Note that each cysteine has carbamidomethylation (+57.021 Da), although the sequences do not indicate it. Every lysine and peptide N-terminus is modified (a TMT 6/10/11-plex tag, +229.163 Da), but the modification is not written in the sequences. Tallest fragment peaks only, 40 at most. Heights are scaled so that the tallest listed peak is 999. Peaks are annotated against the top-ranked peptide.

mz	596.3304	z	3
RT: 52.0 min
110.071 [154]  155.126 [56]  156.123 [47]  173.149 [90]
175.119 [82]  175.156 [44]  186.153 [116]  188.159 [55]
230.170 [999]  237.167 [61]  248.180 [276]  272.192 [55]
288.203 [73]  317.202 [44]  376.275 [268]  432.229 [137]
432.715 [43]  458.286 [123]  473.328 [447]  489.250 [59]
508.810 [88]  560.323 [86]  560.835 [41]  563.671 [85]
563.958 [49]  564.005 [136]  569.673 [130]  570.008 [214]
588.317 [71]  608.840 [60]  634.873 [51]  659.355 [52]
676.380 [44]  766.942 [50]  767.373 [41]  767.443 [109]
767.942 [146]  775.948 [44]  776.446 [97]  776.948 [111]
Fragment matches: y1 376.275, y2 473.328, y2²⁺ 237.167, b1 317.202, b2 432.229, b3 489.250, b4 588.317, b5 659.355, b6²⁺ 508.810, b8-H3PO4²⁺ 608.840, a4 560.323, parent-H3PO4³⁺ 563.671, tag ion 230.170, parent-H3PO4³⁺ iso1 564.005
Call: SDGVAKMS[+79.9663]PK (99%)
PTMs: phosphorylation on S8
Formula: C66[13C]12H135N15[15N]3O24PS
Theoretical neutral mass: 1785.9669 Da
Cleavages seen: 8 of 9
Protein: Epidermal growth factor receptor kinase substrate 8-like protein 2 (EPS8L2, Q9H6S3)
Protein positions: 21-30
Observed mass: 1785.969 Da
Order not shown by the fragments: M7-S8

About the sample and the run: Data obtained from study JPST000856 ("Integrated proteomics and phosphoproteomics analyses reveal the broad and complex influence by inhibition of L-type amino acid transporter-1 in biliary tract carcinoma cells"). Species of origin: Homo sapiens. Sample details: strain: HuCCT1; material: biliary tract cancer cells; extract: IMAC phosphopeptide enrichment. Protease used: trypsin. MS used: Q Exactive.